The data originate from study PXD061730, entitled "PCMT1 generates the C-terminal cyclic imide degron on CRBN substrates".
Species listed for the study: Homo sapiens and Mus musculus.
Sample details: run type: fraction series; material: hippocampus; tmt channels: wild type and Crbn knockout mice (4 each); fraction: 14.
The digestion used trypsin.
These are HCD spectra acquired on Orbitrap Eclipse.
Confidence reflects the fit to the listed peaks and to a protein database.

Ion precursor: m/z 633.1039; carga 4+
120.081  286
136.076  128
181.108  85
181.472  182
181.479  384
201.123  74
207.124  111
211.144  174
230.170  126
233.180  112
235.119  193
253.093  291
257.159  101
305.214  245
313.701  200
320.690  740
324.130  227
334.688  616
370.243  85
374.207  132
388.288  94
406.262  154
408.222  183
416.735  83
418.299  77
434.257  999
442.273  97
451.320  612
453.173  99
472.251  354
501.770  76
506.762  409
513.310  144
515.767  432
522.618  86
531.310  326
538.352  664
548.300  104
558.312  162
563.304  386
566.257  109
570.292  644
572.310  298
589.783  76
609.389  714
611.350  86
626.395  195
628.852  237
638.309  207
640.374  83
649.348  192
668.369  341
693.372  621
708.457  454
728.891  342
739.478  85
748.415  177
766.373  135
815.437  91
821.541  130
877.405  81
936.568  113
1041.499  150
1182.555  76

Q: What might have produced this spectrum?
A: [TMTpro]-EPHFQSLLEAHDIVASK[TMTpro] - very high

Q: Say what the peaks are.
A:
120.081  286 immonium F
136.076  128 ?
181.108  85 ?
181.472  182 ?
181.479  384 ?
201.123  74 int(SL)
207.124  111 int(PH-CO)
211.144  174 ?
230.170  126 ?
233.180  112 ?
235.119  193 int(PH)
253.093  291 int(HD)
257.159  101 ?
305.214  245 tag ion
313.701  200 ?
320.690  740 ?
324.130  227 int(AHD)
334.688  616 b3++
370.243  85 ?
374.207  132 ?
388.288  94 ?
406.262  154 a1
408.222  183 b4++
416.735  83 ?
418.299  77 ?
434.257  999 b1
442.273  97 ?
451.320  612 y1
453.173  99 int(EAHD)
472.251  354 b5++
501.770  76 ?
506.762  409 b6-H2O++
513.310  144 ?
515.767  432 b6++
522.618  86 ?
531.310  326 b2
538.352  664 y2
548.300  104 ?
558.312  162 ?
563.304  386 b7-H2O++
566.257  109 ?
570.292  644 b12+++
572.310  298 b7++
589.783  76 ?
609.389  714 y3
611.350  86 ?
626.395  195 ?
628.852  237 b8++
638.309  207 ?
640.374  83 a3
649.348  192 ?
668.369  341 b3
693.372  621 b9++
708.457  454 y4
728.891  342 b10++
739.478  85 ?
748.415  177 ?
766.373  135 ?
815.437  91 b4
821.541  130 y5
877.405  81 ?
936.568  113 y6
1041.499  150 ?
1182.555  76 ?

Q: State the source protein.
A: Protein PALS2 (PALS2, Q9NZW5, Homo sapiens), residues 86 to 102 (shared; other genes: 1).

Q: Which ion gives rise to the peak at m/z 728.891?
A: m/z 728.891 is labelled b10++, which refers to the first 10 residues (EPHFQSLLEA), charge 2+.

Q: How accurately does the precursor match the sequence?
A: The calculated m/z is 633.1044, so the error is -0.8 ppm.

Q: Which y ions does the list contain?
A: y1, y2, y3, y4, y5 and y6.